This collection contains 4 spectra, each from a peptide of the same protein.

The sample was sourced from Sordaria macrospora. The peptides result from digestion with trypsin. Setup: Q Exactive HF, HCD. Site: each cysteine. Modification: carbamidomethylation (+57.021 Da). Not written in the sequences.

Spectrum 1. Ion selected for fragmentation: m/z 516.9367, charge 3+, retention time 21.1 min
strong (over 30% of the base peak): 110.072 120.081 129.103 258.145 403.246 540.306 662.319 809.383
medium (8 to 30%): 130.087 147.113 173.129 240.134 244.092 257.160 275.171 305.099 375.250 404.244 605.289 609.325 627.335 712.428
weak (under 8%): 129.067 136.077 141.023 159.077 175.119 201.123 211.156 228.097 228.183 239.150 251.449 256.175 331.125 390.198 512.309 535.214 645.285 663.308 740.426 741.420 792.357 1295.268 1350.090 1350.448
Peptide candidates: {"RVFHSLFGSQDQK": "99%"}
Peak identities: H immonium (110.072), F immonium (120.081), y1-H2O (129.103), y1-NH3 (130.087), y1 (147.113), internal SL-CO (173.129), internal SL (201.123), a2 (228.183), b2-NH3 (239.150), internal QD (244.092), b2 (256.175), y2-H2O (257.160), y2-NH3 (258.145), y2 (275.171), internal SQD (331.125), a3 (375.250), y3 (390.198), b3 (403.246), a4 (512.309), b4 (540.306), y5 (605.289), b5-H2O (609.325), b5 (627.335), y6-NH3 (645.285), y6 (662.319), a6 (712.428), b6 (740.426), y7-NH3 (792.357), y7 (809.383)

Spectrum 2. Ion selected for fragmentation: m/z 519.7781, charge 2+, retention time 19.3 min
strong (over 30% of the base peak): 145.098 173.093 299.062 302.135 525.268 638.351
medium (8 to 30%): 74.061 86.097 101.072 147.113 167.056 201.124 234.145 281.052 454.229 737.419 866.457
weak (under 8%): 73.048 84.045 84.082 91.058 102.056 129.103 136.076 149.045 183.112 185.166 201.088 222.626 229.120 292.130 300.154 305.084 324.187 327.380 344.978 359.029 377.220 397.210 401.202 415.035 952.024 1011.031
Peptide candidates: {"TAEVIAGYSK": "99%"}
Peak identities: a1 (74.061), E-H2O immonium (84.045), K-NH3 immonium (84.082), L/I immonium (86.097), E immonium (102.056), y1-H2O (129.103), Y immonium (136.076), a2 (145.098), y1 (147.113), b2 (173.093), internal AE (201.088), internal EV-CO (201.124), internal EV (229.120), y2 (234.145), internal AGY (292.130), internal AEV (300.154), b3 (302.135), y3 (397.210), b4 (401.202), y4 (454.229), y5 (525.268), y6 (638.351), y7 (737.419), y8 (866.457)

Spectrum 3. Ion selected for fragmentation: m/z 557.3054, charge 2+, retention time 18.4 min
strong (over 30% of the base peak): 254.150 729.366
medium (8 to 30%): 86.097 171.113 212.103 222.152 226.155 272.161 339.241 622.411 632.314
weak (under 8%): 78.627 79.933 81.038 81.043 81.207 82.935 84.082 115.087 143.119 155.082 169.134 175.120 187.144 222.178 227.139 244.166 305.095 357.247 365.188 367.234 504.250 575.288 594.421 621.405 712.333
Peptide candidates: {"LGTIPGAGGSQR": "99%"}
Peak identities: L/I immonium (86.097), a2 (143.119), internal PG (155.082), b2 (171.113), y1 (175.120), a3 (244.166), b3-H2O (254.150), b3 (272.161), y8^2 (365.188), b4-H2O (367.234), y5 (504.250), y6 (575.288), y7 (632.314), y8-NH3 (712.333), y8 (729.366)

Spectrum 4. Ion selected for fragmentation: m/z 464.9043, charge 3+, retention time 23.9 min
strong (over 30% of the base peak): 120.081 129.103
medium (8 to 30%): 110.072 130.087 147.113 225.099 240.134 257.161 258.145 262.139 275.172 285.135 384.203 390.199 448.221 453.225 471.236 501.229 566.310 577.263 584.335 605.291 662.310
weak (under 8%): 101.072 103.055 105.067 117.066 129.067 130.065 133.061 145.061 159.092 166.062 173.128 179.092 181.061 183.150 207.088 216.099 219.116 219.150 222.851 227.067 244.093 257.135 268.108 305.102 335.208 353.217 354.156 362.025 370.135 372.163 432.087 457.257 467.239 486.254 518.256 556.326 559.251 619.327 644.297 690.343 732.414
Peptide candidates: {"VFHSLFGSQDQK": "99%"}
Peak identities: Q immonium (101.072), H immonium (110.072), internal GS-CO (117.066), F immonium (120.081), y1-H2O (129.103), y1-NH3 (130.087), internal GS (145.061), y1 (147.113), internal HS-H2O (207.088), internal SQ (216.099), a2 (219.150), internal HS (225.099), internal QD (244.093), y2-H2O (257.161), y2-NH3 (258.145), y2 (275.172), internal FH (285.135), b3 (384.203), y3 (390.199), b4-H2O (453.225), b4 (471.236), y4-NH3 (501.229), y4 (518.256), b5-H2O (566.310), y5 (605.291), y6-H2O (644.297), y6 (662.310)

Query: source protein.
Probable enoyl-CoA hydratase, mitochondrial (SMACR_02210, A0A8S8ZMR8).

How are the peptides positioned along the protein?
LGTIPGAGGSQR (176-187), TAEVIAGYSK (235-244), RVFHSLFGSQDQK (271-283), VFHSLFGSQDQK (272-283).

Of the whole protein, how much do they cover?
Coverage by residue: 35 of 300 (12%).